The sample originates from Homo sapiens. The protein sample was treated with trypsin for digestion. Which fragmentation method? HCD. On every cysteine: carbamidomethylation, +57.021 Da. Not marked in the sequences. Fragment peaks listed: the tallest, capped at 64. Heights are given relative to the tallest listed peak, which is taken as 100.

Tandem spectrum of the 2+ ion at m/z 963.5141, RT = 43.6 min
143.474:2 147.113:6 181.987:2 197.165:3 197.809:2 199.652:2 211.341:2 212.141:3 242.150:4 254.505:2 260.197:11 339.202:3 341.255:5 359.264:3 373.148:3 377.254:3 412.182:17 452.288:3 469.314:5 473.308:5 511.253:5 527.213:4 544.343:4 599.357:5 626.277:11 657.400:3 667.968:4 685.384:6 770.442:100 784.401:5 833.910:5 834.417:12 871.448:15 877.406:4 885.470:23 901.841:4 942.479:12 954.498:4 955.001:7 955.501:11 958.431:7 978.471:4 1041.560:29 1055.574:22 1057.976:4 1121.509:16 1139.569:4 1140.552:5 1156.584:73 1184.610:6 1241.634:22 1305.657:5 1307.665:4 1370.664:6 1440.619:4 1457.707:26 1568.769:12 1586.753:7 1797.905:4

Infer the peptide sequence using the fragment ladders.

The precursor at m/z 963.5141 with charge 2+ has a neutral mass of 1925.014 Da.

From the C-terminus, the y series, with water plus one proton (19.018) as its origin:
y1 147.113: +128.095 = K
y2 260.197: +113.084 = L/I
y3 359.264: +99.067 = V
y4 473.308: +114.044 = N
y5 544.343: +71.035 = A
y7 770.442: +226.099 = a gap that may be E + P (this step gives no order)
y8 885.470: +115.028 = D
y10 1055.574: +170.104 = a gap that may be A + V, or G + L/I (this step gives no order)
y11 1184.610: +129.036 = E
y12 1241.634: +57.024 = G
y13 1370.664: +129.030 = E
y14 1457.707: +87.043 = S
y? 1797.905: +340.198 = an unresolved gap
Whole peptide (MH+) minus the last y ion: 128.12 = K

We read the b series from the N-terminus, starting from a proton (1.007):
b? 341.255: +340.248 = an unresolved gap
b? 469.314: +128.059 = Q
b? 685.384: +216.070 = a gap that may be D + T, or E + S (this step gives no order)
b? 871.448: +186.064 = a gap that may be W, or A + D, or E + G (this step gives no order)
b? 942.479: +71.031 = A
b? 1041.560: +99.081 = V
b? 1156.584: +115.024 = D

Between the cleavages of b 341.255 and y 1797.905, by the precursor mass: 212.13 = an unresolved gap

Sequence with mass gaps: K(212.13 Da)QSEGEAVD(226.099 Da)ANVLK. Any L could be I.

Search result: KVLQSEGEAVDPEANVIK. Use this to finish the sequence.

The gap of 212.13 is VL, calculated 212.152.
The gap of 226.099 is PE, calculated 226.095.
Calculated mass 1925.011 Da; observed 1925.014 Da.

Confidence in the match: near certain, 99%
Matched peaks: 147.113 (y(1)); 260.197 (y(2)); 359.264 (y(3)); 473.308 (y(4)); 544.343 (y(5)); 770.442 (y(7)); 885.470 (y(8)); 1055.574 (y(10)); 1184.610 (y(11)); 1241.634 (y(12)); 1370.664 (y(13)); 1457.707 (y(14)); 1797.905 (y(17)); 341.255 (b(3)); 469.314 (b(4)); 685.384 (b(6)); 871.448 (b(8)); 942.479 (b(9)); 1041.560 (b(10)); 1156.584 (b(11)); 833.910 (b(16)++); 1568.769 (y(15)-NH3); 452.288 (b(4)-NH3); 1139.569 (b(11)-NH3); 954.498 (precursor-H2O++); 955.001 (precursor-NH3++); 242.150 (internal-LQ); 412.182 (internal-PEAN); 511.253 (internal-PEANV); 955.501 (precursor-NH3++ isotope)